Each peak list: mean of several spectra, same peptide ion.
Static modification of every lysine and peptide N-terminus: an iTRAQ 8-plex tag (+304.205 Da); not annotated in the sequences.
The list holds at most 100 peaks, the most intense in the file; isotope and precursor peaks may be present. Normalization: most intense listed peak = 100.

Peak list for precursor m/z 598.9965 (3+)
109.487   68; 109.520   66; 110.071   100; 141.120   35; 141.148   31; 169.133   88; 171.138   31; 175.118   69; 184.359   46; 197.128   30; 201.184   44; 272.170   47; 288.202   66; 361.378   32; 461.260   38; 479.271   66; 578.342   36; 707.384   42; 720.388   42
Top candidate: SSVETAPVTTTEIR (confidence 90%)
Modifications: only the fixed ones
Molecular formula: C69[13C]7H131N20[15N]O28
Calculated monoisotopic mass: 1793.9678 Da
Protein's organism: Arabidopsis thaliana
Stretches of unproven order: S1-S2, T5-V8, T9-E12
What each peak is: 175.118 y1, 288.202 y2, 720.388 y6, 479.271 b2, 578.342 b3, 707.384 b4, 461.260 b2-H2O

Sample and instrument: Sample source (organism): Arabidopsis thaliana. The fragmentation method was HCD.